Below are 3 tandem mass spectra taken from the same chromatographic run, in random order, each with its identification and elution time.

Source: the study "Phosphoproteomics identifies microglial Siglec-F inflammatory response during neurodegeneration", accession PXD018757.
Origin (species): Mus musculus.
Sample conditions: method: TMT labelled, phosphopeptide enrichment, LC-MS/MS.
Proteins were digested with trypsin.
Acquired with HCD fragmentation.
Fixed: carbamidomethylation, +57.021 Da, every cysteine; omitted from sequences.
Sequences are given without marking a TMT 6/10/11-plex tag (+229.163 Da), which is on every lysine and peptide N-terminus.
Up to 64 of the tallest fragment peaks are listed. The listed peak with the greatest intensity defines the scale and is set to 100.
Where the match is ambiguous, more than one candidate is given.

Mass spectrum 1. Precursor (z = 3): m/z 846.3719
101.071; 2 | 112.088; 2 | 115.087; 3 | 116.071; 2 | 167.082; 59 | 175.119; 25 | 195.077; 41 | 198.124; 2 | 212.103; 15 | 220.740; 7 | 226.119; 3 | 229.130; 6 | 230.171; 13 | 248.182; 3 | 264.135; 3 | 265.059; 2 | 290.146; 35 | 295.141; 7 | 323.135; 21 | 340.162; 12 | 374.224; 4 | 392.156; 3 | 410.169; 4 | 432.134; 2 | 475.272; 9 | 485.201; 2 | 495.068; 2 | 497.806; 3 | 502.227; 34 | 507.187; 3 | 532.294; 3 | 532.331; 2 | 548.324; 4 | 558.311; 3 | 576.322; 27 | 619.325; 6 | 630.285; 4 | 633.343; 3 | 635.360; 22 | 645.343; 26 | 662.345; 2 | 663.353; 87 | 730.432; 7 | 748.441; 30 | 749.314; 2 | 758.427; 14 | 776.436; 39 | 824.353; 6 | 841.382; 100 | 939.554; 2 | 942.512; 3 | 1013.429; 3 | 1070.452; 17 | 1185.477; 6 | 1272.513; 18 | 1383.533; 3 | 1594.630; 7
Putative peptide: GSTTSIPS[Phospho]PQSDGGDPNQPDDR
Probability correct: 99%
Fragment assignments:
101.071; 2 [imm. Q] | 112.088; 2 [imm. R-NH3] | 115.087; 3 [?] | 116.071; 2 [?] | 167.082; 59 [?] | 175.119; 25 [y1+] | 195.077; 41 [?] | 198.124; 2 [internal-PQ-CO] | 212.103; 15 [internal-PN] | 220.740; 7 [?] | 226.119; 3 [internal-PQ] | 229.130; 6 [?] | 230.171; 13 [cleaved tag] | 248.182; 3 [?] | 264.135; 3 [?] | 265.059; 2 [internal-PS[Phospho]] | 290.146; 35 [y2+] | 295.141; 7 [?] | 323.135; 21 [?] | 340.162; 12 [internal-PNQ] | 374.224; 4 [b2+] | 392.156; 3 [?] | 410.169; 4 [?] | 432.134; 2 [?] | 475.272; 9 [b3+] | 485.201; 2 [y4-NH3+] | 495.068; 2 [?] | 497.806; 3 [?] | 502.227; 34 [y4+] | 507.187; 3 [?] | 532.294; 3 [?] | 532.331; 2 [?] | 548.324; 4 [a4+] | 558.311; 3 [b4-H2O+] | 576.322; 27 [b4+] | 619.325; 6 [?] | 630.285; 4 [y5+] | 633.343; 3 [?] | 635.360; 22 [a5+] | 645.343; 26 [b5-H2O+] | 662.345; 2 [?] | 663.353; 87 [b5+] | 730.432; 7 [?] | 748.441; 30 [a6+] | 749.314; 2 [y14++] | 758.427; 14 [b6-H2O+] | 776.436; 39 [b6+] | 824.353; 6 [y7-NH3+] | 841.382; 100 [y7+] | 939.554; 2 [?] | 942.512; 3 [b8-H3PO4+] | 1013.429; 3 [y9+] | 1070.452; 17 [y10+] | 1185.477; 6 [y11+] | 1272.513; 18 [y12+] | 1383.533; 3 [y13-NH3+] | 1594.630; 7 [?]
Recorded at 67.0 min

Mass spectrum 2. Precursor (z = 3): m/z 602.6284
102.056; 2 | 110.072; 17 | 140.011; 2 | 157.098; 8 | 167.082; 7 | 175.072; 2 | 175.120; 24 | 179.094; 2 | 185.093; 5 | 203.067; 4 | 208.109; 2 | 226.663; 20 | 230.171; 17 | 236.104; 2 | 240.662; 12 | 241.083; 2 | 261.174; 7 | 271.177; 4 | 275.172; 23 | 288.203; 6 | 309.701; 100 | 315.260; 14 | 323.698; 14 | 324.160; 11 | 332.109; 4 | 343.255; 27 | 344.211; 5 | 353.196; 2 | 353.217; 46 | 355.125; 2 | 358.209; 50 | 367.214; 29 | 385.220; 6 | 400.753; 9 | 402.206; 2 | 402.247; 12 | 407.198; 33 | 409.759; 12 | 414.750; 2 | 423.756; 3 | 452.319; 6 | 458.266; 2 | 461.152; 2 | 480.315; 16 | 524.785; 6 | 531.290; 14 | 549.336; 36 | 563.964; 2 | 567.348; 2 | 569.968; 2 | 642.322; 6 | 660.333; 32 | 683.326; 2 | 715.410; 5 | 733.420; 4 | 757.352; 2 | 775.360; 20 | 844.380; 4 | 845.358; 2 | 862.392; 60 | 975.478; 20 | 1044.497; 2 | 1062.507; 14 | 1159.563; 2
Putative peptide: LHS[Phospho]PSLSDEENLR
Probability correct: 99%
Fragment assignments:
102.056; 2 [imm. E] | 110.072; 17 [imm. H] | 140.011; 2 [?] | 157.098; 8 [internal-PS-CO] | 167.082; 7 [internal-PS-H2O] | 175.072; 2 [internal-SD-CO] | 175.120; 24 [y1+] | 179.094; 2 [?] | 185.093; 5 [internal-PS] | 203.067; 4 [internal-SD] | 208.109; 2 [?] | 226.663; 20 [?] | 230.171; 17 [cleaved tag] | 236.104; 2 [?] | 240.662; 12 [b2++] | 241.083; 2 [?] | 261.174; 7 [?] | 271.177; 4 [y2-NH3+] | 275.172; 23 [b3-H3PO4++] | 288.203; 6 [y2+] | 309.701; 100 [?] | 315.260; 14 [a1+] | 323.698; 14 [b4-H3PO4++] | 324.160; 11 [b3++] | 332.109; 4 [internal-SDE] | 343.255; 27 [b1+] | 344.211; 5 [?] | 353.196; 2 [?] | 353.217; 46 [?] | 355.125; 2 [?] | 358.209; 50 [?] | 367.214; 29 [b5-H3PO4++] | 385.220; 6 [y3-NH3+] | 400.753; 9 [?] | 402.206; 2 [?] | 402.247; 12 [y3+] | 407.198; 33 [b5-H2O++] | 409.759; 12 [?] | 414.750; 2 [?] | 423.756; 3 [b6-H3PO4++] | 452.319; 6 [a2+] | 458.266; 2 [?] | 461.152; 2 [internal-SDEE] | 480.315; 16 [b2+] | 524.785; 6 [b8-H3PO4++] | 531.290; 14 [y4+] | 549.336; 36 [b3-H3PO4+] | 563.964; 2 [?] | 567.348; 2 [?] | 569.968; 2 [parent-H3PO4+++] | 642.322; 6 [y5-H2O+] | 660.333; 32 [y5+] | 683.326; 2 [y12-H3PO4++] | 715.410; 5 [?] | 733.420; 4 [b5-H3PO4+] | 757.352; 2 [y6-H2O+] | 775.360; 20 [y6+] | 844.380; 4 [y7-H2O+] | 845.358; 2 [y7-NH3+] | 862.392; 60 [y7+] | 975.478; 20 [y8+] | 1044.497; 2 [y9-H2O+] | 1062.507; 14 [y9+] | 1159.563; 2 [y10+]
Recorded at 74.1 min

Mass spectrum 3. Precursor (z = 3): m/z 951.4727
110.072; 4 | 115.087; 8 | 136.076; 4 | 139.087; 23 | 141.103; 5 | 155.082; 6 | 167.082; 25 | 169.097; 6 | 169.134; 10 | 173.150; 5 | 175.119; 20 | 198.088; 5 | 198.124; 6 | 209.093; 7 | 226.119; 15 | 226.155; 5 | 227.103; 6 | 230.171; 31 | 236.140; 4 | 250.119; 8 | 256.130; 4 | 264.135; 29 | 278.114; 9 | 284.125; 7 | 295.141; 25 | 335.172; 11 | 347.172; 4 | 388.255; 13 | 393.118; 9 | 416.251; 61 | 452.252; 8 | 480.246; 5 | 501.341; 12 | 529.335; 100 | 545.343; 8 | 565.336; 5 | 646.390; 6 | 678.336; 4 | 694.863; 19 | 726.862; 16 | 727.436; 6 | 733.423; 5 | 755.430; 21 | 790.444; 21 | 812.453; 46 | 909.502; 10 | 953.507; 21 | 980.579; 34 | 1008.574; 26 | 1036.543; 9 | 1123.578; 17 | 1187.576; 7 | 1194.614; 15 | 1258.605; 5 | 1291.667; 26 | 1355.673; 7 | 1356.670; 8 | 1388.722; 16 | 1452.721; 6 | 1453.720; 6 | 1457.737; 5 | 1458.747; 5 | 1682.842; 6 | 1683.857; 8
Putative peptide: WLPEGPVPQS[Phospho]PPASM[Oxidation]YGSTGSLIR
Probability correct: 99%
Fragment assignments:
110.072; 4 [?] | 115.087; 8 [?] | 136.076; 4 [imm. Y] | 139.087; 23 [?] | 141.103; 5 [internal-PA-CO] | 155.082; 6 [internal-GP] | 167.082; 25 [?] | 169.097; 6 [internal-PA] | 169.134; 10 [?] | 173.150; 5 [?] | 175.119; 20 [y1+] | 198.088; 5 [?] | 198.124; 6 [internal-PQ-CO] | 209.093; 7 [internal-PE-H2O] | 226.119; 15 [internal-PQ] | 226.155; 5 [?] | 227.103; 6 [internal-PE] | 230.171; 31 [cleaved tag] | 236.140; 4 [?] | 250.119; 8 [?] | 256.130; 4 [internal-PAS] | 264.135; 29 [?] | 278.114; 9 [?] | 284.125; 7 [internal-PEG] | 295.141; 25 [?] | 335.172; 11 [?] | 347.172; 4 [?] | 388.255; 13 [a1+] | 393.118; 9 [internal-PQS[Phospho]] | 416.251; 61 [b1+] | 452.252; 8 [?] | 480.246; 5 [internal-PEGPV] | 501.341; 12 [a2+] | 529.335; 100 [b2+] | 545.343; 8 [y5+] | 565.336; 5 [?] | 646.390; 6 [y6+] | 678.336; 4 [y13++] | 694.863; 19 [y14-CH4SO++] | 726.862; 16 [y14++] | 727.436; 6 [a4+] | 733.423; 5 [y7+] | 755.430; 21 [b4+] | 790.444; 21 [y8+] | 812.453; 46 [b5+] | 909.502; 10 [b6+] | 953.507; 21 [y9+] | 980.579; 34 [a7+] | 1008.574; 26 [b7+] | 1036.543; 9 [y10-CH4SO+] | 1123.578; 17 [y11-CH4SO+] | 1187.576; 7 [y11+] | 1194.614; 15 [y12-CH4SO+] | 1258.605; 5 [y12+] | 1291.667; 26 [y13-CH4SO+] | 1355.673; 7 [y13+] | 1356.670; 8 [y13+ M+1] | 1388.722; 16 [y14-CH4SO+] | 1452.721; 6 [y14+] | 1453.720; 6 [y14+ M+1] | 1457.737; 5 [?] | 1458.747; 5 [?] | 1682.842; 6 [?] | 1683.857; 8 [?]
Recorded at 132.8 min